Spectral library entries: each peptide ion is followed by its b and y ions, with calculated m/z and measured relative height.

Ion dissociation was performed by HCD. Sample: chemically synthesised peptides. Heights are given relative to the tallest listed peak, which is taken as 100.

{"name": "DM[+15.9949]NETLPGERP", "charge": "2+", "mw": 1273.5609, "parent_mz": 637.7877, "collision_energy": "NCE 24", "peak_list": [[116.071, 3, "y1"], [263.070, 14, "b2"], [272.172, 6, "y2"], [377.113, 6, "b3"], [401.214, 1, "y3"], [458.236, 6, "y4"], [506.155, 14, "b4"], [555.289, 100, "y5"], [580.256, 5, "b10 2+"], [580.274, 5, "y10 2+"], [607.203, 9, "b5"], [668.373, 16, "y6"], [720.287, 15, "b6"], [769.420, 26, "y7"], [898.463, 7, "y8"], [1003.404, 1, "b9"], [1012.506, 17, "y9"], [1159.505, 2, "b10"]]}

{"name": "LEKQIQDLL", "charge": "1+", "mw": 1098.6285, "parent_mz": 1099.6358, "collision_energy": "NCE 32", "peak_list": [[243.134, 7, "b2"], [371.229, 20, "b3"], [488.271, 5, "y4"], [499.287, 100, "b4"], [601.356, 3, "y5"], [612.372, 52, "b5"], [740.430, 18, "b6"], [855.457, 36, "b7"], [857.509, 25, "y7"], [968.541, 21, "b8"], [986.552, 6, "y8"]]}

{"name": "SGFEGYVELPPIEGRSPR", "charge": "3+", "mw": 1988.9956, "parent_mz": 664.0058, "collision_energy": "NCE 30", "peak_list": [[145.061, 2, "b2"], [175.119, 1, "y1"], [272.172, 1, "y2"], [286.667, 1, "y5 2+"], [292.129, 16, "b3"], [359.204, 1, "y3"], [421.172, 6, "b4"], [456.257, 3, "y8 2+"], [478.193, 4, "b5"], [504.783, 51, "y9 2+"], [561.325, 29, "y10 2+"], [572.326, 4, "y5"], [625.846, 59, "y11 2+"], [641.257, 5, "b6"], [675.380, 78, "y12 2+"], [740.325, 1, "b7"], [756.912, 35, "y13 2+"], [785.423, 100, "y14 2+"], [849.944, 40, "y15 2+"], [911.506, 2, "y8"], [923.478, 2, "y16 2+"], [951.989, 1, "y17 2+"], [1008.559, 6, "y9"]]}

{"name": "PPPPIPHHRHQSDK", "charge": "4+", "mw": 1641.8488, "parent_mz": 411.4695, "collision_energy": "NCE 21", "peak_list": [[147.113, 5, "y1"], [195.113, 7, "b2"], [368.711, 5, "b7 2+"], [381.192, 23, "y9 3+"], [389.218, 13, "b4"], [451.237, 1, "y11 3+"], [454.228, 17, "y7 2+"], [483.588, 100, "y12 3+"], [499.588, 25, "b13 3+"], [502.302, 14, "b5"], [515.939, 98, "y13 3+"], [522.758, 14, "y8 2+"], [571.284, 37, "y9 2+"], [599.355, 2, "b6"], [676.353, 16, "y11 2+"], [724.879, 7, "y12 2+"]]}

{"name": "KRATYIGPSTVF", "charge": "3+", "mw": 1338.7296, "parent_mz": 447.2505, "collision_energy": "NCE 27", "peak_list": [[166.086, 100, "y1"], [265.155, 3, "y2"], [395.732, 2, "b7 2+"], [444.259, 6, "b8 2+"], [487.775, 4, "b9 2+"], [538.298, 18, "b10 2+"], [587.833, 9, "b11 2+"], [620.352, 2, "b5"], [733.436, 11, "b6"], [790.457, 10, "b7"], [1075.589, 3, "b10"]]}

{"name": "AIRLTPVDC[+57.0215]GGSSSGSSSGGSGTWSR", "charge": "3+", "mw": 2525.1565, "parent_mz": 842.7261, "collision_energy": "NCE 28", "peak_list": [[175.119, 15, "y1"], [262.151, 22, "y2"], [341.230, 15, "b3"], [376.245, 10, "b7 2+"], [448.230, 23, "y3"], [555.361, 97, "b5"], [570.795, 22, "b11 2+"], [606.299, 32, "y5"], [614.311, 12, "b12 2+"], [693.331, 21, "y6"], [750.353, 38, "y7"], [751.482, 40, "b7"], [807.374, 100, "y8"], [866.509, 66, "b8"], [894.406, 84, "y9"], [981.438, 75, "y10"], [1068.470, 39, "y11"], [1083.562, 20, "b10"], [1125.492, 60, "y12"], [1140.583, 38, "b11"], [1212.524, 39, "y13"], [1227.615, 27, "b12"], [1299.556, 15, "y14"], [1314.647, 13, "b13"], [1443.609, 11, "y16"]]}

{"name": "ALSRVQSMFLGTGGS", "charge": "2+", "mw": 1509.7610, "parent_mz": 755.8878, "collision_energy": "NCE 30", "peak_list": [[106.050, 10, "y1"], [163.071, 14, "y2"], [185.128, 5, "b2"], [220.093, 17, "y3"], [272.160, 9, "b3"], [321.140, 28, "y4"], [371.714, 1, "b7 2+"], [378.162, 44, "y5"], [437.234, 11, "b8 2+"], [491.246, 30, "y6"], [510.768, 27, "b9 2+"], [527.330, 10, "b5"], [567.310, 9, "b10 2+"], [595.821, 9, "b11 2+"], [620.311, 7, "y12 2+"], [638.314, 14, "y7"], [646.345, 7, "b12 2+"], [655.389, 40, "b6"], [674.856, 3, "b13 2+"], [703.366, 5, "b14 2+"], [742.421, 16, "b7"], [873.461, 63, "b8"], [984.445, 1, "y10"], [1020.530, 100, "b9"], [1133.614, 99, "b10"], [1190.635, 41, "b11"], [1291.683, 14, "b12"], [1326.647, 3, "y13"], [1348.704, 4, "b13"]]}

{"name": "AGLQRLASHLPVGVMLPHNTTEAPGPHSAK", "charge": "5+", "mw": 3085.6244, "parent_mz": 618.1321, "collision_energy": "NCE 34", "peak_list": [[129.066, 1, "b2"], [147.113, 9, "y1"], [218.150, 3, "y2"], [221.624, 1, "y4 2+"], [242.150, 4, "b3"], [270.150, 8, "y5 2+"], [298.661, 2, "y6 2+"], [305.182, 13, "y3"], [320.200, 1, "b6 2+"], [347.188, 60, "y7 2+"], [370.208, 1, "b4"], [382.706, 9, "y8 2+"], [399.235, 2, "b8 2+"], [442.241, 7, "y4"], [449.553, 1, "y13 3+"], [467.764, 100, "b9 2+"], [481.904, 3, "y14 3+"], [524.307, 50, "b10 2+"], [526.310, 2, "b5"], [539.294, 20, "y5"], [548.275, 2, "y11 2+"], [563.279, 1, "y16 3+"], [572.833, 6, "b11 2+"], [596.315, 26, "y6"], [605.297, 2, "y12 2+"], [615.309, 2, "y18 3+"], [622.367, 7, "b12 2+"], [626.689, 1, "b18 3+"], [648.332, 1, "y19 3+"], [650.878, 14, "b13 2+"], [664.703, 3, "b19 3+"], [673.826, 8, "y13 2+"], [680.683, 8, "y20 3+"], [693.368, 59, "y7"], [698.386, 2, "b20 3+"], [700.412, 19, "b14 2+"], [710.431, 10, "b7"], [718.377, 1, "y21 3+"], [722.352, 27, "y14 2+"], [764.405, 12, "y8"], [765.932, 10, "b15 2+"], [775.083, 3, "b22 3+"], [778.894, 5, "y15 2+"], [797.463, 26, "b8"], [798.762, 2, "b23 3+"], [822.474, 4, "b16 2+"], [844.415, 6, "y16 2+"], [893.448, 4, "y9"], [922.460, 17, "y18 2+"], [934.522, 23, "b9"], [971.994, 6, "y19 2+"], [994.495, 5, "y10"], [1047.606, 24, "b10"], [1095.543, 4, "y11"], [1209.586, 6, "y12"], [1346.645, 1, "y13"], [1443.698, 7, "y14"]]}

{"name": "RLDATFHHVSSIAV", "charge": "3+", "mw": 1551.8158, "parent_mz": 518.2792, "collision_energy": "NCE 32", "peak_list": [[118.086, 61, "y1"], [189.123, 51, "y2"], [270.192, 1, "b2"], [302.207, 1, "y3"], [385.219, 9, "b3"], [421.219, 7, "b7 2+"], [456.257, 2, "b4"], [489.749, 100, "b8 2+"], [539.283, 83, "b9 2+"], [557.304, 3, "b5"], [582.799, 50, "b10 2+"], [626.315, 65, "b11 2+"], [682.857, 13, "b12 2+"], [704.373, 9, "b6"], [718.376, 26, "b13 2+"], [841.432, 47, "b7"], [978.490, 3, "b8"]]}

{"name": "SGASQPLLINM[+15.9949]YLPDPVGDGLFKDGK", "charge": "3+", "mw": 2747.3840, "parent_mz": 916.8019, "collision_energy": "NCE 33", "peak_list": [[145.061, 57, "b2"], [147.113, 11, "y1"], [204.134, 16, "y2"], [216.098, 96, "b3"], [303.130, 38, "b4"], [319.161, 17, "y3"], [431.188, 32, "b5"], [447.256, 27, "y4"], [566.803, 33, "y11 2+"], [594.325, 21, "y5"], [624.317, 11, "y12 2+"], [641.325, 8, "b7"], [672.843, 19, "y13 2+"], [754.409, 17, "b8"], [764.430, 67, "y7"], [867.493, 9, "b9"], [879.457, 11, "y8"], [936.479, 46, "y9"], [941.456, 7, "y17 2+"], [1035.547, 7, "y10"], [1128.572, 20, "b11"], [1132.600, 100, "y11"], [1159.609, 22, "y21 2+"], [1247.627, 10, "y12"], [1344.679, 96, "y13"], [1457.763, 11, "y14"]]}

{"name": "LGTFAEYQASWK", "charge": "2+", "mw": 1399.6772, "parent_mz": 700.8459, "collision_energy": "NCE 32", "peak_list": [[147.113, 19, "y1"], [171.113, 27, "b2"], [272.160, 37, "b3"], [333.192, 27, "y2"], [419.229, 2, "b4"], [420.224, 40, "y3"], [490.266, 2, "b5"], [491.261, 39, "y4"], [491.735, 1, "y8 2+"], [565.269, 3, "y9 2+"], [619.320, 22, "y5"], [782.372, 61, "b7"], [782.383, 61, "y6"], [910.430, 2, "b8"], [911.426, 68, "y7"], [981.468, 1, "b9"], [982.463, 100, "y8"], [1129.531, 36, "y9"], [1230.579, 6, "y10"], [1287.600, 17, "y11"]]}

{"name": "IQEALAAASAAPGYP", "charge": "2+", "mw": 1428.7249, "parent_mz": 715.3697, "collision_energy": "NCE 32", "peak_list": [[116.071, 98, "y1"], [242.150, 25, "b2"], [279.134, 34, "y2"], [336.155, 7, "y3"], [371.193, 15, "b3"], [433.208, 100, "y4"], [442.230, 30, "b4"], [504.245, 7, "y5"], [555.314, 10, "b5"], [626.351, 17, "b6"], [697.388, 26, "b7"], [768.425, 20, "b8"], [855.457, 10, "b9"], [926.494, 9, "b10"], [997.531, 11, "b11"]]}

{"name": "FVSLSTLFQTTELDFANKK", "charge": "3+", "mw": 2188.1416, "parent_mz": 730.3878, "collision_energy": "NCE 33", "peak_list": [[147.113, 36, "y1"], [247.144, 100, "b2"], [334.176, 54, "b3"], [607.356, 33, "y5"], [722.383, 78, "y6"], [828.436, 31, "y14 2+"], [871.952, 75, "y15 2+"], [964.510, 52, "y8"], [972.010, 94, "y17 2+"], [1065.557, 35, "y9"], [1166.605, 58, "y10"], [1294.664, 43, "y11"], [1441.732, 61, "y12"]]}

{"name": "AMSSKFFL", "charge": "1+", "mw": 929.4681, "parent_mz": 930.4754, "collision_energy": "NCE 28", "peak_list": [[203.085, 13, "b2"], [279.170, 10, "y2"], [377.149, 22, "b4"], [505.244, 30, "b5"], [554.334, 17, "y4"], [641.366, 8, "y5"], [652.312, 100, "b6"], [728.398, 10, "y6"], [799.381, 63, "b7"]]}